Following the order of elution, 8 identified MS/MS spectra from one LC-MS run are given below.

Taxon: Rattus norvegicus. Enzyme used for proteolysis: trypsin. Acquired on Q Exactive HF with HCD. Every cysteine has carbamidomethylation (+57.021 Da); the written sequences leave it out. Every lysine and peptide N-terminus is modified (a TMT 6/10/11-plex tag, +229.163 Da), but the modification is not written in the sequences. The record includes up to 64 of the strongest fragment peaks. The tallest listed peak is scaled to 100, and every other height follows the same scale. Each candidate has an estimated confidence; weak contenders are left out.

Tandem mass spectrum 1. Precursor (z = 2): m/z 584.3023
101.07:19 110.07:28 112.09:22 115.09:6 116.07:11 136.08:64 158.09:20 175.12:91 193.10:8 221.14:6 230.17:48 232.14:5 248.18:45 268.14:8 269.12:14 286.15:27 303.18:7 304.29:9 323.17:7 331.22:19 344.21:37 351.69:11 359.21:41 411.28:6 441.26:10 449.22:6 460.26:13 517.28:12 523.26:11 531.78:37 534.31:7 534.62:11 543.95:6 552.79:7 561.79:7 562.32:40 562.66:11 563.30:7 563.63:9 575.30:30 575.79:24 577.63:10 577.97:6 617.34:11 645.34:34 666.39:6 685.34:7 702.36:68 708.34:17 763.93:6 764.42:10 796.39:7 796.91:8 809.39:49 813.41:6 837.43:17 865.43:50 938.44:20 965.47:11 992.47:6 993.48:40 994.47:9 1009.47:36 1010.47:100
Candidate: ETGQGYQR
Probability: 99%
Could also be: nothing close
Mods: only the fixed ones
Theoretical neutral mass: 1166.5883 Da
Measured neutral mass: 1166.590 Da
Annotation:
101.07 19 immonium Q
110.07 28 none
112.09 22 immonium R-NH3
115.09 6 none
116.07 11 none
136.08 64 immonium Y
158.09 20 y1-NH3
175.12 91 y1
193.10 8 none
221.14 6 none
230.17 48 cleaved tag
232.14 5 none
248.18 45 none
268.14 8 none
269.12 14 none
286.15 27 y2-NH3
303.18 7 y2
304.29 9 none
323.17 7 none
331.22 19 a1
344.21 37 none
351.69 11 none
359.21 41 b1
411.28 6 none
441.26 10 none
449.22 6 y3-NH3
460.26 13 b2
517.28 12 b3
523.26 11 y4
531.78 37 none
534.31 7 none
534.62 11 none
543.95 6 none
552.79 7 none
561.79 7 none
562.32 40 none
562.66 11 none
563.30 7 none
563.63 9 none
575.30 30 p-H2O 2+
575.79 24 p-NH3 2+
577.63 10 none
577.97 6 none
617.34 11 a4
645.34 34 b4
666.39 6 none
685.34 7 b5-NH3
702.36 68 b5
708.34 17 y6
763.93 6 none
764.42 10 none
796.39 7 none
796.91 8 none
809.39 49 y7
813.41 6 none
837.43 17 a6
865.43 50 b6
938.44 20 none
965.47 11 none
992.47 6 none
993.48 40 b7
994.47 9 none
1009.47 36 none
1010.47 100 none

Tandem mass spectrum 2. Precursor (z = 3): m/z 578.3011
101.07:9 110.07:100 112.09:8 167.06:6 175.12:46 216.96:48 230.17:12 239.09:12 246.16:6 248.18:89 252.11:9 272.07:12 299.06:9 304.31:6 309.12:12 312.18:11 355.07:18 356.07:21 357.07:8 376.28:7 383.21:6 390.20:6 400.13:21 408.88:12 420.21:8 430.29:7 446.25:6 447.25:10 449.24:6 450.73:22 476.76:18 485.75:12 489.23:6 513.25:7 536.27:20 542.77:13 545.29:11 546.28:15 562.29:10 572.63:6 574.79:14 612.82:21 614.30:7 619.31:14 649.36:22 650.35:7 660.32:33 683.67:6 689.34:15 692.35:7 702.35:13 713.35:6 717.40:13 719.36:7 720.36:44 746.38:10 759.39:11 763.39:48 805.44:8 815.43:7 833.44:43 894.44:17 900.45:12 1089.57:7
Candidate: CTAGTLHNLSHHR
Probability: 99%
Could also be: nothing close
Mods: only the fixed ones
Theoretical neutral mass: 1731.8790 Da
Measured neutral mass: 1731.881 Da
Annotation:
101.07 9 none
110.07 100 immonium H
112.09 8 immonium R-NH3
167.06 6 none
175.12 46 y1
216.96 48 none
230.17 12 cleaved tag
239.09 12 none
246.16 6 none
248.18 89 none
252.11 9 internal HN
272.07 12 none
299.06 9 none
304.31 6 none
309.12 12 none
312.18 11 y2
355.07 18 none
356.07 21 none
357.07 8 none
376.28 7 none
383.21 6 none
390.20 6 b1
400.13 21 none
408.88 12 none
420.21 8 none
430.29 7 none
446.25 6 none
447.25 10 none
449.24 6 y3
450.73 22 y7 2+
476.76 18 none
485.75 12 b7 2+
489.23 6 none
513.25 7 none
536.27 20 y4
542.77 13 b8 2+
545.29 11 none
546.28 15 none
562.29 10 b3
572.63 6 p-NH3 3+
574.79 14 none
612.82 21 y11-H2O 2+
614.30 7 none
619.31 14 b4
649.36 22 y5
650.35 7 none
660.32 33 none
683.67 6 none
689.34 15 none
692.35 7 none
702.35 13 b5-H2O
713.35 6 none
717.40 13 none
719.36 7 none
720.36 44 b5
746.38 10 y6-NH3
759.39 11 none
763.39 48 y6
805.44 8 a6
815.43 7 b6-H2O
833.44 43 b6
894.44 17 none
900.45 12 y7
1089.57 7 none

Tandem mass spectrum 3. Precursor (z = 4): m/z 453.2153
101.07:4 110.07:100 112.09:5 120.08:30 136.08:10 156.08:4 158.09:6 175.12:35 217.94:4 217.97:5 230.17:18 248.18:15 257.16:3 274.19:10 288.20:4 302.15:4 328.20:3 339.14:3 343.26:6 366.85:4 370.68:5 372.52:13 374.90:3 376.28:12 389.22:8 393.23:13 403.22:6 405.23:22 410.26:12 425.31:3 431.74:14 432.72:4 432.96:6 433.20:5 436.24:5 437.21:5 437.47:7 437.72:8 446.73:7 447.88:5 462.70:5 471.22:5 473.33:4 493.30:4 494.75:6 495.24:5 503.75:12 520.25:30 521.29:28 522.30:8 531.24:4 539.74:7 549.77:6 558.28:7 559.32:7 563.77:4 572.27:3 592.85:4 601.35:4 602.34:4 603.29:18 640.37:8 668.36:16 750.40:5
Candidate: YQFHSNHM[+15.9949]DMVR
Probability: 99%
Could also be: nothing close
Mods: oxidation on M8
Theoretical neutral mass: 1808.8289 Da
Measured neutral mass: 1808.832 Da
Annotation:
101.07 4 immonium Q
110.07 100 immonium H
112.09 5 immonium R-NH3
120.08 30 immonium F
136.08 10 immonium Y
156.08 4 none
158.09 6 y1-NH3
175.12 35 y1
217.94 4 none
217.97 5 none
230.17 18 cleaved tag
248.18 15 none
257.16 3 y2-NH3
274.19 10 y2
288.20 4 none
302.15 4 none
328.20 3 none
339.14 3 internal HSN
343.26 6 none
366.85 4 none
370.68 5 none
372.52 13 none
374.90 3 none
376.28 12 none
389.22 8 none
393.23 13 b1
403.22 6 b4 2+
405.23 22 y3
410.26 12 none
425.31 3 none
431.74 14 none
432.72 4 none
432.96 6 none
433.20 5 none
436.24 5 none
437.21 5 p-CH4SO 4+
437.47 7 p-CH4SO 4+ 13C
437.72 8 b5-H2O 2+
446.73 7 b5 2+
447.88 5 none
462.70 5 none
471.22 5 none
473.33 4 none
493.30 4 a2
494.75 6 b6-H2O 2+
495.24 5 b6-NH3 2+
503.75 12 b6 2+
520.25 30 y4
521.29 28 b2
522.30 8 none
531.24 4 none
539.74 7 none
549.77 6 none
558.28 7 none
559.32 7 none
563.77 4 b7-NH3 2+
572.27 3 b7 2+
592.85 4 none
601.35 4 none
602.34 4 none
603.29 18 y5-CH4SO
640.37 8 a3
668.36 16 b3
750.40 5 none

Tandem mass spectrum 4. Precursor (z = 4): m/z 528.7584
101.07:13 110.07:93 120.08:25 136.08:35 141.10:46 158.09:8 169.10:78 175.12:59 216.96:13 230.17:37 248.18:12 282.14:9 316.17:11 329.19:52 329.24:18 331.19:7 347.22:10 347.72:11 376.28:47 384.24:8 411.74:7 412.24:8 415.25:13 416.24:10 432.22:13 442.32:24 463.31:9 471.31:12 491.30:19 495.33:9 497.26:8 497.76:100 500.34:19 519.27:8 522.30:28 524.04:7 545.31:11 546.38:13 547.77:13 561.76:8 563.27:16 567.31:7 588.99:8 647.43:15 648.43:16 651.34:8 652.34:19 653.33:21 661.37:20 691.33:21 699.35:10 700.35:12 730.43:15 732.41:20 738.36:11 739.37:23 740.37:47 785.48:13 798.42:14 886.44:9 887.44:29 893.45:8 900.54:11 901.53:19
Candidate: GLAHCGCHPGYQLAADR
Probability: 90%
Could also be: nothing close
Mods: only the fixed ones
Theoretical neutral mass: 2110.9992 Da
Measured neutral mass: 2111.004 Da
Annotation:
101.07 13 immonium Q
110.07 93 immonium H
120.08 25 none
136.08 35 immonium Y
141.10 46 none
158.09 8 y1-NH3
169.10 78 none
175.12 59 y1
216.96 13 none
230.17 37 cleaved tag
248.18 12 none
282.14 9 none
316.17 11 none
329.19 52 none
329.24 18 none
331.19 7 none
347.22 10 none
347.72 11 none
376.28 47 none
384.24 8 none
411.74 7 none
412.24 8 none
415.25 13 none
416.24 10 none
432.22 13 y4
442.32 24 none
463.31 9 none
471.31 12 b3
491.30 19 none
495.33 9 none
497.26 8 none
497.76 100 none
500.34 19 none
519.27 8 none
522.30 28 none
524.04 7 none
545.31 11 y5
546.38 13 none
547.77 13 none
561.76 8 b8 2+
563.27 16 none
567.31 7 none
588.99 8 none
647.43 15 none
648.43 16 none
651.34 8 none
652.34 19 none
653.33 21 none
661.37 20 none
691.33 21 none
699.35 10 none
700.35 12 none
730.43 15 none
732.41 20 none
738.36 11 none
739.37 23 none
740.37 47 none
785.48 13 none
798.42 14 none
886.44 9 none
887.44 29 none
893.45 8 y8
900.54 11 none
901.53 19 none

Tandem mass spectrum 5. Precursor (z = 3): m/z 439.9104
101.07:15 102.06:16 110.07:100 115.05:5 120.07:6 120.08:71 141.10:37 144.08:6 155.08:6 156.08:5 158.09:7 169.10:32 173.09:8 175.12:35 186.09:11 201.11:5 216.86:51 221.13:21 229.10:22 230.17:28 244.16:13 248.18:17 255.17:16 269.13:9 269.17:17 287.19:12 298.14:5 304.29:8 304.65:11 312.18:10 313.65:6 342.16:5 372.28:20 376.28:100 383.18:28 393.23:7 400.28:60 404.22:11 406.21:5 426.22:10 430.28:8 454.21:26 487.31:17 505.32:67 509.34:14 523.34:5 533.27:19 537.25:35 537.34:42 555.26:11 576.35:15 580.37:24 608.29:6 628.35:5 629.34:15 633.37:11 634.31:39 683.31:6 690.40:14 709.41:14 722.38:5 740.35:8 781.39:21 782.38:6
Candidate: GLHFTETQR
Probability: 99%
Could also be: nothing close
Mods: only the fixed ones
Theoretical neutral mass: 1316.7040 Da
Measured neutral mass: 1316.709 Da
Annotation:
101.07 15 immonium Q
102.06 16 immonium E
110.07 100 immonium H
115.05 5 none
120.07 6 none
120.08 71 immonium F
141.10 37 none
144.08 6 none
155.08 6 none
156.08 5 none
158.09 7 y1-NH3
169.10 32 none
173.09 8 none
175.12 35 y1
186.09 11 none
201.11 5 none
216.86 51 none
221.13 21 none
229.10 22 none
230.17 28 cleaved tag
244.16 13 none
248.18 17 none
255.17 16 none
269.13 9 none
269.17 17 b3 2+
287.19 12 b1
298.14 5 none
304.29 8 none
304.65 11 none
312.18 10 none
313.65 6 none
342.16 5 none
372.28 20 a2
376.28 100 none
383.18 28 none
393.23 7 b5 2+
400.28 60 b2
404.22 11 y3
406.21 5 none
426.22 10 none
430.28 8 none
454.21 26 none
487.31 17 none
505.32 67 none
509.34 14 a3
523.34 5 none
533.27 19 y4
537.25 35 none
537.34 42 b3
555.26 11 none
576.35 15 none
580.37 24 none
608.29 6 none
628.35 5 none
629.34 15 none
633.37 11 none
634.31 39 y5
683.31 6 none
690.40 14 none
709.41 14 none
722.38 5 none
740.35 8 none
781.39 21 y6
782.38 6 none

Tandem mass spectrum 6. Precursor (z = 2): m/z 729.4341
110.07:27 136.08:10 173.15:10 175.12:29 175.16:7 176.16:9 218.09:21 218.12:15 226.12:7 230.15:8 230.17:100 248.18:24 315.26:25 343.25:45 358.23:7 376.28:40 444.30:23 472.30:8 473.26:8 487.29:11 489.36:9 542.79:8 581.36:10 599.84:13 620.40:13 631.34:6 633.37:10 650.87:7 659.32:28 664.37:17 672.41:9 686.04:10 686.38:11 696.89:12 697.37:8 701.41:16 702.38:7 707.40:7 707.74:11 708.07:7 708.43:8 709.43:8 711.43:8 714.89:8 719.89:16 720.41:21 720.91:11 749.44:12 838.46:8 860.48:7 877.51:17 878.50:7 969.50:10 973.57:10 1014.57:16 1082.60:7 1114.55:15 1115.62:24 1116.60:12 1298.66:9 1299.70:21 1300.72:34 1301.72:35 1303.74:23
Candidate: ITHQEMIK
Probability: 99%
Could also be: nothing close
Mods: only the fixed ones
Theoretical neutral mass: 1456.8478 Da
Measured neutral mass: 1456.854 Da
Annotation:
110.07 27 immonium H
136.08 10 none
173.15 10 none
175.12 29 none
175.16 7 none
176.16 9 none
218.09 21 none
218.12 15 none
226.12 7 none
230.15 8 none
230.17 100 cleaved tag
248.18 24 none
315.26 25 a1
343.25 45 b1
358.23 7 none
376.28 40 y1
444.30 23 b2
472.30 8 none
473.26 8 none
487.29 11 none
489.36 9 y2
542.79 8 none
581.36 10 b3
599.84 13 none
620.40 13 y3
631.34 6 none
633.37 10 none
650.87 7 none
659.32 28 none
664.37 17 none
672.41 9 none
686.04 10 none
686.38 11 none
696.89 12 none
697.37 8 none
701.41 16 none
702.38 7 none
707.40 7 none
707.74 11 none
708.07 7 none
708.43 8 none
709.43 8 b4
711.43 8 none
714.89 8 none
719.89 16 none
720.41 21 p-H2O 2+
720.91 11 p-NH3 2+
749.44 12 y4
838.46 8 b5
860.48 7 y5-NH3
877.51 17 y5
878.50 7 none
969.50 10 b6
973.57 10 none
1014.57 16 y6
1082.60 7 b7
1114.55 15 none
1115.62 24 y7
1116.60 12 none
1298.66 9 none
1299.70 21 none
1300.72 34 none
1301.72 35 none
1303.74 23 none

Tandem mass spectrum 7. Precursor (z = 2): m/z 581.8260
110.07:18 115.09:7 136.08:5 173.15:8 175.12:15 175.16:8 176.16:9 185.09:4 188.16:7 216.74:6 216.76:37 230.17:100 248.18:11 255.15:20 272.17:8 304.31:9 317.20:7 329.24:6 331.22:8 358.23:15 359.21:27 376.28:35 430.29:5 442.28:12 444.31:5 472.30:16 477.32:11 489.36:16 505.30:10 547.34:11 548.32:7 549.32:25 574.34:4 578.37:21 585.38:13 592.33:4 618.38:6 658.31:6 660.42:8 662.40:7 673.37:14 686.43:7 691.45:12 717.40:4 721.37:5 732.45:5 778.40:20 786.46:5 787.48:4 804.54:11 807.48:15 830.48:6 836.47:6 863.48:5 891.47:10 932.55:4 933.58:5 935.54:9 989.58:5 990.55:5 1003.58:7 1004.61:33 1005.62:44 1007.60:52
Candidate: TNFEGLPR
Probability: 90%
Could also be: nothing close
Mods: only the fixed ones
Theoretical neutral mass: 1161.6345 Da
Measured neutral mass: 1161.637 Da
Annotation:
110.07 18 none
115.09 7 none
136.08 5 none
173.15 8 none
175.12 15 y1
175.16 8 none
176.16 9 none
185.09 4 none
188.16 7 none
216.74 6 none
216.76 37 none
230.17 100 cleaved tag
248.18 11 none
255.15 20 y2-NH3
272.17 8 y2
304.31 9 none
317.20 7 none
329.24 6 none
331.22 8 b1
358.23 15 none
359.21 27 none
376.28 35 none
430.29 5 none
442.28 12 y4
444.31 5 none
472.30 16 none
477.32 11 none
489.36 16 none
505.30 10 none
547.34 11 none
548.32 7 none
549.32 25 none
574.34 4 none
578.37 21 none
585.38 13 none
592.33 4 b3
618.38 6 none
658.31 6 none
660.42 8 none
662.40 7 none
673.37 14 none
686.43 7 none
691.45 12 none
717.40 4 none
721.37 5 b4
732.45 5 none
778.40 20 b5
786.46 5 none
787.48 4 none
804.54 11 none
807.48 15 none
830.48 6 none
836.47 6 none
863.48 5 a6
891.47 10 b6
932.55 4 none
933.58 5 none
935.54 9 none
989.58 5 none
990.55 5 none
1003.58 7 none
1004.61 33 none
1005.62 44 none
1007.60 52 none

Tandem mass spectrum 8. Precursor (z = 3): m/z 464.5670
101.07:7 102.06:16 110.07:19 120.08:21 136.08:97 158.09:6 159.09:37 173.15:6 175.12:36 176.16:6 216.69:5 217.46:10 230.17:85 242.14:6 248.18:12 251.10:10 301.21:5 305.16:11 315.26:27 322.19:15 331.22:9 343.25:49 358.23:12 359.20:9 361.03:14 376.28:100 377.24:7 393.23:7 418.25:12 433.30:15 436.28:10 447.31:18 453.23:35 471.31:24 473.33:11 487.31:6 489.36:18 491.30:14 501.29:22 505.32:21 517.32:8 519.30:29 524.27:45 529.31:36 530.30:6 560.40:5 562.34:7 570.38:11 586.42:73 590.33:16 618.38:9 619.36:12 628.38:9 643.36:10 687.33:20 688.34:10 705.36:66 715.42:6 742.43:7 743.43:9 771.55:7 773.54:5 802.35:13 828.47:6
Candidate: TSTADYAMFR
Probability: 99%
Could also be: nothing close
Mods: only the fixed ones
Theoretical neutral mass: 1390.6754 Da
Measured neutral mass: 1390.679 Da
Annotation:
101.07 7 none
102.06 16 none
110.07 19 none
120.08 21 immonium F
136.08 97 immonium Y
158.09 6 y1-NH3
159.09 37 none
173.15 6 none
175.12 36 y1
176.16 6 none
216.69 5 none
217.46 10 none
230.17 85 cleaved tag
242.14 6 none
248.18 12 none
251.10 10 none
301.21 5 none
305.16 11 y2-NH3
315.26 27 none
322.19 15 y2
331.22 9 b1
343.25 49 none
358.23 12 none
359.20 9 none
361.03 14 none
376.28 100 none
377.24 7 none
393.23 7 none
418.25 12 b2
433.30 15 none
436.28 10 none
447.31 18 none
453.23 35 y3
471.31 24 none
473.33 11 none
487.31 6 none
489.36 18 none
491.30 14 a3
501.29 22 b3-H2O
505.32 21 none
517.32 8 none
519.30 29 b3
524.27 45 y4
529.31 36 none
530.30 6 none
560.40 5 none
562.34 7 a4
570.38 11 none
586.42 73 none
590.33 16 b4
618.38 9 none
619.36 12 none
628.38 9 none
643.36 10 none
687.33 20 y5
688.34 10 none
705.36 66 b5
715.42 6 none
742.43 7 none
743.43 9 none
771.55 7 none
773.54 5 none
802.35 13 y6
828.47 6 none